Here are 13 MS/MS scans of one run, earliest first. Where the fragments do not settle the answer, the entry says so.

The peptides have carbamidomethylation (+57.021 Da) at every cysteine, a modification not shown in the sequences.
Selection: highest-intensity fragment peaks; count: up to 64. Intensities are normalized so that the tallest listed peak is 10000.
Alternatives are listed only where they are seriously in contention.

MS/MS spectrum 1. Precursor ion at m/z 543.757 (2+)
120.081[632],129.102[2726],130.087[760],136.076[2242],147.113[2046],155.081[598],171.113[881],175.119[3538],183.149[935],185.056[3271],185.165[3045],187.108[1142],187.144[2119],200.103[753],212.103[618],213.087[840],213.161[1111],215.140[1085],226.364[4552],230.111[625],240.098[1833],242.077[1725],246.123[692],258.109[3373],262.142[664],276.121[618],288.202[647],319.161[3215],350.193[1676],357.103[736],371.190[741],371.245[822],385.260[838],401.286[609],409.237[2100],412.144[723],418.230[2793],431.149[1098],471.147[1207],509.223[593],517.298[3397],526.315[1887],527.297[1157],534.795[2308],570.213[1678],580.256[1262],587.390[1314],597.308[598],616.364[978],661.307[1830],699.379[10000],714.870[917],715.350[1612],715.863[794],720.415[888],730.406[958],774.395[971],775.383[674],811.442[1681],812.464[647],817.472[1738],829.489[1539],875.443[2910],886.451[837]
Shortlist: {"SN(-17.03)GDNVVVGDK": 0.70}
Peaks accounted for: y1-H2O = 129.102, y1-NH3 = 130.087, y1 = 147.113, b2 = 185.056, b3 = 242.077, y2 = 262.142, y3 = 319.161, b4 = 357.103, int(VVGD) = 371.190, y4 = 418.230, b5 = 471.147, y5 = 517.298, b6 = 570.213, y6 = 616.364, y7 = 730.406

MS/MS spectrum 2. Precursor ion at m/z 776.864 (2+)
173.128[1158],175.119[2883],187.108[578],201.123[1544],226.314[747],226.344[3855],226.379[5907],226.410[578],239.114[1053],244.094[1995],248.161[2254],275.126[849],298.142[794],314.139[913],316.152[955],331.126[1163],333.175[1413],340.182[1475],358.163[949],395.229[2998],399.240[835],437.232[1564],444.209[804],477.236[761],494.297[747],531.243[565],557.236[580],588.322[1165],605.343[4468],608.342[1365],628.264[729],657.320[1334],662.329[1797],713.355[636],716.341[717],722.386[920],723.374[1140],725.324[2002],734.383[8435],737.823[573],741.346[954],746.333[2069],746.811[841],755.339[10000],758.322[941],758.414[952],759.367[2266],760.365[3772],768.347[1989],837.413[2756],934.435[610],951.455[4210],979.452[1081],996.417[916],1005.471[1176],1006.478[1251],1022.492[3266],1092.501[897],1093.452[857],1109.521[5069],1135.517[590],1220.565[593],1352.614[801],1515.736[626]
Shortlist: {"LSDQSANNN(+0.98)NVFTK": 0.50, "LSDQSANN(+0.98)NNVFTK": 0.45}
Too few site-determining ions to place the modification firmly.
Peaks accounted for (top candidate): a2 = 173.128, b2 = 201.123, y2 = 248.161, b3-H2O = 298.142, b3 = 316.152, int(SDQ) = 331.126, y3 = 395.229, b4 = 444.209, y4 = 494.297, b5 = 531.243, y5 = 608.342, y6 = 723.374, precursor-NH3 2+ = 768.347, y7 = 837.413, y8-NH3 = 934.435, y8 = 951.455, y9-NH3 = 1005.471, y9-NH3 iso1 = 1006.478, y9 = 1022.492, y10-NH3 = 1092.501, y10 = 1109.521, y11-NH3 = 1220.565, y12 = 1352.614

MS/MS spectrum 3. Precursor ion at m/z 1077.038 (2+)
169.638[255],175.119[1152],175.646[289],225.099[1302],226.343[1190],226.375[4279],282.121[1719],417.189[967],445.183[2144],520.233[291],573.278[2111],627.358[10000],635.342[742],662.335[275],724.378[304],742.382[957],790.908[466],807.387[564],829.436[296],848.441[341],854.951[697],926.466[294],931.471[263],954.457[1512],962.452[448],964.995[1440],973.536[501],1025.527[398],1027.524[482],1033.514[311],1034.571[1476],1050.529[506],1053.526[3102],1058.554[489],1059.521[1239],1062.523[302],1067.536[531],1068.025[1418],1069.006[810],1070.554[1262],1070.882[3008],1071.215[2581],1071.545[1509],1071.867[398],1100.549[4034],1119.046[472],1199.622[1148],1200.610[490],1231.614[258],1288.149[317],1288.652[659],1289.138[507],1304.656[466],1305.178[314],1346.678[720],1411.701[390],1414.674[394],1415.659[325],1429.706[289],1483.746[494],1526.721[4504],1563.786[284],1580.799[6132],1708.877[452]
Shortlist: {"SHGYKPHFVPNFN(+0.98)GPNAIR": 0.99}
Peaks accounted for: y1 = 175.119, b2 = 225.099, b3 = 282.121, a4 = 417.189, b4 = 445.183, b5 = 573.278, y6 = 627.358, y7 = 742.382, y14 2+ = 790.908, b7 = 807.387, y15 2+ = 854.951, a8 = 926.466, b8 = 954.457, y17 2+ = 964.995, a9 = 1025.527, y18 2+ = 1033.514, b9 = 1053.526, precursor-H2O 2+ = 1068.025, y10 = 1100.549, y11 = 1199.622, y12 = 1346.678, b12 = 1411.701, y13 = 1483.746, b13 = 1526.721, y14-NH3 = 1563.786, y14 = 1580.799, y15 = 1708.877

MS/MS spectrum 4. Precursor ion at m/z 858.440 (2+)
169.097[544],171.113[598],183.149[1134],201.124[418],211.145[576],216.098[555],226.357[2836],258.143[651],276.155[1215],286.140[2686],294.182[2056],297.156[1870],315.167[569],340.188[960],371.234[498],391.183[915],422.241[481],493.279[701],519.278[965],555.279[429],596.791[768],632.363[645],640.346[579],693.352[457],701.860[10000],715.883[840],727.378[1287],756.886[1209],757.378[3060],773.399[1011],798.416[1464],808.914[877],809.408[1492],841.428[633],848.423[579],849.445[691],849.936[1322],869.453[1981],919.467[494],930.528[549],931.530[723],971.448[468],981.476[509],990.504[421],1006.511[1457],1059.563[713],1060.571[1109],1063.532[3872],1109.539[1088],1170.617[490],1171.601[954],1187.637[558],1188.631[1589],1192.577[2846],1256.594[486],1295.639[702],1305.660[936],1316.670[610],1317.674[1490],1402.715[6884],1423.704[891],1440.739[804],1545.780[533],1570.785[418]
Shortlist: {"VADLEQEN(+0.98)ALLKDEK": 0.80, "VADLEQ(+0.98)ENALLKDEK": 0.10}
Too few site-determining ions to place the modification firmly.
Peaks accounted for (top candidate): b2 = 171.113, a3 = 258.143, y2 = 276.155, b3 = 286.140, y3 = 391.183, y4 = 519.278, y5 = 632.363, y12 2+ = 715.883, y13 2+ = 773.399, y14 2+ = 808.914, y14 2+ iso1 = 809.408, precursor-H2O 2+ = 849.445, precursor-NH3 2+ = 849.936, y8 = 931.530, b9 = 971.448, y9 = 1060.571, y10-H2O = 1170.617, y10-NH3 = 1171.601, y10 = 1188.631, y11 = 1317.674, b13-NH3 = 1423.704, b13 = 1440.739, y13 = 1545.780

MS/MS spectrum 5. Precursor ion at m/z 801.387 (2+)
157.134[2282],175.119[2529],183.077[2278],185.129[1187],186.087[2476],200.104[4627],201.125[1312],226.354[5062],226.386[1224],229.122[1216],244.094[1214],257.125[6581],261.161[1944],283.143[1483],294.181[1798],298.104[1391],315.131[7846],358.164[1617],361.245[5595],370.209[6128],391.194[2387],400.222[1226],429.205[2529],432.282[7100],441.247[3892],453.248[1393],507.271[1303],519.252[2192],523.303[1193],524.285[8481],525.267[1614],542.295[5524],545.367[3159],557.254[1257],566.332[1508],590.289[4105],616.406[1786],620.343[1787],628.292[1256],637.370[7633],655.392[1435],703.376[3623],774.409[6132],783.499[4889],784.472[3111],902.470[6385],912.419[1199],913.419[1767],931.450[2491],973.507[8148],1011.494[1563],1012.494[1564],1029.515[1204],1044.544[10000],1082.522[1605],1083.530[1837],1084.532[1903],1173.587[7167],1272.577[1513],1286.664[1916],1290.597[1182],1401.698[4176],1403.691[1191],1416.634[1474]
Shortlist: {"AQDLEAAQALAQSER with an M+1 precursor": 0.90}
Peaks accounted for: y1 = 175.119, b2-NH3 = 183.077, b2 = 200.104, b3-NH3 = 298.104, b3 = 315.131, int(DLE) = 358.164, y3 = 391.194, int(LAQS) = 400.222, y4 = 519.252, b5 = 557.254, y5 = 590.289, b6 = 628.292, y6 = 703.376, y7 = 774.409, y8 = 902.470, y9 = 973.507, y10 = 1044.544, y11 = 1173.587, y12 = 1286.664, y13 = 1401.698

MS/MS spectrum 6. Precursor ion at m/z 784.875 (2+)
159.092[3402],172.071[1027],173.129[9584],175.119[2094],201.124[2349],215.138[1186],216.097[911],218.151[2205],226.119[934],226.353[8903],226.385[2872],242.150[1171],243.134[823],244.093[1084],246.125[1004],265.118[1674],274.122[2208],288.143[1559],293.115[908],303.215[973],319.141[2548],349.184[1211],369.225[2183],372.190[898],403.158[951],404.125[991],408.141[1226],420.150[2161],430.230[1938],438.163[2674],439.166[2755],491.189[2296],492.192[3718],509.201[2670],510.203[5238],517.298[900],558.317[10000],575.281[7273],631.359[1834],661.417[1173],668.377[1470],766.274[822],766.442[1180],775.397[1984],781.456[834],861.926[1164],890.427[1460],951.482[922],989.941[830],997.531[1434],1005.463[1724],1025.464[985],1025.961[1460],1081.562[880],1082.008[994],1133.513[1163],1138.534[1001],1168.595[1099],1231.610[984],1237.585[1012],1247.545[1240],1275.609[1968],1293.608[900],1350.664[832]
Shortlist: {"YEDYSELGELPPR with an M+1 precursor": 0.80}
Peaks accounted for: y1 = 175.119, a2 = 265.118, b2 = 293.115, y3 = 369.225, b3 = 408.141, y6 = 668.377, y7 = 781.456, y9 = 997.531, y11 = 1275.609

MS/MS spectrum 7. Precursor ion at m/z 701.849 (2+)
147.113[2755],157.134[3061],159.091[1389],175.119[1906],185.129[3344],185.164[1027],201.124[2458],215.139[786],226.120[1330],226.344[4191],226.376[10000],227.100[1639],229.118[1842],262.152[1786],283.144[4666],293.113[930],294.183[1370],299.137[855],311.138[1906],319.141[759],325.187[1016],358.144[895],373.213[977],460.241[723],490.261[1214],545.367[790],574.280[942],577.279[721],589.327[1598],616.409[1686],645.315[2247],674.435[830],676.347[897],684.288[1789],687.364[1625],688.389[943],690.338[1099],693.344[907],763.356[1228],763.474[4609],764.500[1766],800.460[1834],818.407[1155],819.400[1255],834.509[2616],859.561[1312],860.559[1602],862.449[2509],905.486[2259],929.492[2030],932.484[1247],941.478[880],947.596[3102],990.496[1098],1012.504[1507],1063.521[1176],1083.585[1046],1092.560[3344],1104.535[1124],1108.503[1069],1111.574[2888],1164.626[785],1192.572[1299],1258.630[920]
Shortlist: {"IPEMLQ(+0.98)AEIDSR": 0.90}
Peaks accounted for: y1 = 175.119, y2 = 262.152, y4 = 490.261, y11 2+ = 645.315, y6 = 690.338, precursor-NH3 2+ = 693.344, y7 = 819.400, y8 = 932.484, y9 = 1063.521, y10 = 1192.572

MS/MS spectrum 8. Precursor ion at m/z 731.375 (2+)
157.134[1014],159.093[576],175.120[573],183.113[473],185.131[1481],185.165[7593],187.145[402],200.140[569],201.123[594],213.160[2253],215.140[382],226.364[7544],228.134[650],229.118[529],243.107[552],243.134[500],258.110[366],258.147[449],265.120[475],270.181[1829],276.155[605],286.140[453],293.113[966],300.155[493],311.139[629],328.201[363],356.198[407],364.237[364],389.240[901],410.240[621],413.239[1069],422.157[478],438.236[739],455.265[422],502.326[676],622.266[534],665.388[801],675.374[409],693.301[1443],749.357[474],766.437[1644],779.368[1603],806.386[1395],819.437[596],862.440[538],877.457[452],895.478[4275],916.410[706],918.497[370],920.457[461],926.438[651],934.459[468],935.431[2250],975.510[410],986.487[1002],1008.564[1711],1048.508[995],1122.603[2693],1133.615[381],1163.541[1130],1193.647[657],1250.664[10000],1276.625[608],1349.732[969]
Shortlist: {"LALDWLCM(+15.99)PGLR with an M+1 precursor": 0.65, "LALDWLCMP(+15.99)GLR with an M+1 precursor": 0.15}
Too few site-determining ions to place the modification firmly.
Peaks accounted for (top candidate): a2 = 157.134, imm. W = 159.093, y1 = 175.120, b2 = 185.131, y3-NH3 = 328.201, b4 = 413.239, y6 = 749.357, y7 = 862.440, y8 = 1048.508, y9 = 1163.541, y10 = 1276.625

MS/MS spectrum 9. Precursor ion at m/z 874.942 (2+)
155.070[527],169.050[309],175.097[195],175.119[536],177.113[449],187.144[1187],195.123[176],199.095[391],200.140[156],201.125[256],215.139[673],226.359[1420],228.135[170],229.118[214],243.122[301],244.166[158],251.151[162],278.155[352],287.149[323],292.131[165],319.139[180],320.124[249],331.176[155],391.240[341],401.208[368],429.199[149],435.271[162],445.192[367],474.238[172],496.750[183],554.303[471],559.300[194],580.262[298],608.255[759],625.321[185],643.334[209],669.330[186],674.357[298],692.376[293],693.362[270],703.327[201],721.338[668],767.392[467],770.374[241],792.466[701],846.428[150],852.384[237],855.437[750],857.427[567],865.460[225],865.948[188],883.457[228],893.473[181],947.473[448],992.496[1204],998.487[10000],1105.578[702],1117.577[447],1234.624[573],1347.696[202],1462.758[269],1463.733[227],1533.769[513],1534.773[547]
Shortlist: {"TIADLELHYQEFIR with an M+1 precursor": 0.75}
Peaks accounted for: y1 = 175.119, a2 = 187.144, b2 = 215.139, b4 = 401.208, int(ADLE) = 429.199, y3 = 435.271, y7 2+ = 496.750, b6-H2O = 625.321, b6 = 643.334, y10 2+ = 674.357, y5 = 692.376, y12 2+ = 767.392, y6 = 855.437, precursor-H2O 2+ = 865.460, precursor-NH3 2+ = 865.948, b8 = 893.473, y7 = 992.496, y8 = 1105.578, y9 = 1234.624, y10 = 1347.696, y12 = 1533.769, y12 iso1 = 1534.773

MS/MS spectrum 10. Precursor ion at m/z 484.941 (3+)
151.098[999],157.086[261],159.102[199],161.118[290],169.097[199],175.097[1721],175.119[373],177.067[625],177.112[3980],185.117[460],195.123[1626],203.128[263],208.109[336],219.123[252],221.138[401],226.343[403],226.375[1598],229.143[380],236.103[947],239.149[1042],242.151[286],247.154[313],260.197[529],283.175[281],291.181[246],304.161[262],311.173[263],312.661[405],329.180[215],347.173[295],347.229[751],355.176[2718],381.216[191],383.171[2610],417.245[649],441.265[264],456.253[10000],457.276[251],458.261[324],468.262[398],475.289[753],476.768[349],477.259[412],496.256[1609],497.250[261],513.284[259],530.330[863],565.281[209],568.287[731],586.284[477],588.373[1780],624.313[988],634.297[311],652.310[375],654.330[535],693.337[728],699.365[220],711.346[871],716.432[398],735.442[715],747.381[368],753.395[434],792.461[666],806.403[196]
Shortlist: {"APAAWAPASVLLER with an M+1 precursor": 0.90}
Peaks accounted for: b2 = 169.097, y1 = 175.119, a4 = 283.175, y2 = 304.161, b4 = 311.173, y3 = 417.245, b5 = 497.250, y4 = 530.330, b6 = 568.287, y6 = 716.432

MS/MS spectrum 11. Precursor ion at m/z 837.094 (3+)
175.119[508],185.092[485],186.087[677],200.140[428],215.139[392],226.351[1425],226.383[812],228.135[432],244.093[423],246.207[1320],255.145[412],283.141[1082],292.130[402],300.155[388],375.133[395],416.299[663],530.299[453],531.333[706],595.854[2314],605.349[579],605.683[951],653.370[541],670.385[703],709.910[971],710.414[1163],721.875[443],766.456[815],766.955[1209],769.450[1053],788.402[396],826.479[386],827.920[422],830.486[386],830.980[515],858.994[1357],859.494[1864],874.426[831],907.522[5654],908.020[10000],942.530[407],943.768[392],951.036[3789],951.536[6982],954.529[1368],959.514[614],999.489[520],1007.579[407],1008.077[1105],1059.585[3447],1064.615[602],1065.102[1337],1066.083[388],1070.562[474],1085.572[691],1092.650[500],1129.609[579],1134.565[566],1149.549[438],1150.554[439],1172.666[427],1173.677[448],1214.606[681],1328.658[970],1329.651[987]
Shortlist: {"KIGELEVGQMENISPGQIIDEPI": 0.65}
Peaks accounted for: b6 = 670.385, b7 = 769.450, b8 = 826.479, b9 = 954.529, b10 = 1085.572, b11 = 1214.606, b12 = 1328.658, b12 iso1 = 1329.651

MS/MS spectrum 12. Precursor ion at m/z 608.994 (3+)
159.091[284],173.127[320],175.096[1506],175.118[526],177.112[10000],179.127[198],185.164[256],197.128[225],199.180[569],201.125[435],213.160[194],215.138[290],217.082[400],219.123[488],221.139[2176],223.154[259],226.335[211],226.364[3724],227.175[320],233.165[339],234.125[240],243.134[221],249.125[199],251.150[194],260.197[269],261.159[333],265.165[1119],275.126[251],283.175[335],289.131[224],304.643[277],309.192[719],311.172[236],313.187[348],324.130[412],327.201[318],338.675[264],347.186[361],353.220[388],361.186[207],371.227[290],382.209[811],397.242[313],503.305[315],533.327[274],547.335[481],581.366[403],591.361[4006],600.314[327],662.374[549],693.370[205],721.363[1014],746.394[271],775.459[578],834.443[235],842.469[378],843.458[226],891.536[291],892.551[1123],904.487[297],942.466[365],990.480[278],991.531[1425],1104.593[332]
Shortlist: {"LHNN(+0.98)QLISELESSVIK": 0.40, "LHN(+0.98)NQLISELESSVIK": 0.35, "LHNNQ(+0.98)LISELESSVIK": 0.10}
Too few site-determining ions to place the modification firmly.
Peaks accounted for (top candidate): y4-NH3 2+ = 215.138, a2 = 223.154, b2 = 251.150, y2 = 260.197, b5 2+ = 304.643, b3-H2O = 347.186, b6 2+ = 361.186, y5 = 533.327, y6 = 662.374, a6 = 693.370, b6 = 721.363, y7 = 775.459, b7 = 834.443, y8 = 904.487, y9 = 991.531, y10 = 1104.593

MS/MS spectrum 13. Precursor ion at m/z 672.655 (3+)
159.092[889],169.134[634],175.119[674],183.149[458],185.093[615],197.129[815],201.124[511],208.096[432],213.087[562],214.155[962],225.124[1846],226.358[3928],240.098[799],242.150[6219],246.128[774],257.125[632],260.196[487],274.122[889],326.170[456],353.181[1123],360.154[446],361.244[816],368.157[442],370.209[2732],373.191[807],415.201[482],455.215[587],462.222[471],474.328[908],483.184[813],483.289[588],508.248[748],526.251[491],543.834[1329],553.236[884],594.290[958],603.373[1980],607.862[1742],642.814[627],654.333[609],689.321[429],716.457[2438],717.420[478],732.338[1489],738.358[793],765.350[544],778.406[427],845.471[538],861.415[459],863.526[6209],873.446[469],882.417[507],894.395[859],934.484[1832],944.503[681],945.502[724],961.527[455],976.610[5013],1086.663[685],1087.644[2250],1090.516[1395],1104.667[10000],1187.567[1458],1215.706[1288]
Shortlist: {"CLVPDFPPPVEAADFGER": 0.90}
Peaks accounted for: y1 = 175.119, a2 = 246.128, b2 = 274.122, b3 = 373.191, y4 = 508.248, y11 2+ = 594.290, y12 2+ = 642.814, b6 = 732.338, y7 = 765.350, y8 = 894.395, y10 = 1090.516, y11 = 1187.567

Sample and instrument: Sample origin: Homo sapiens. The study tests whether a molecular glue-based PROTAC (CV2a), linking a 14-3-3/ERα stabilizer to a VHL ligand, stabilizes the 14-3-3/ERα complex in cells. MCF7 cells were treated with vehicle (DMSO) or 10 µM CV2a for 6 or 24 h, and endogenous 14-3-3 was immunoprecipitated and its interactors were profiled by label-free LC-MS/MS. Enzymatic digestion was performed using trypsin. MS/MS on Orbitrap Exploris 480, fragmentation by HCD.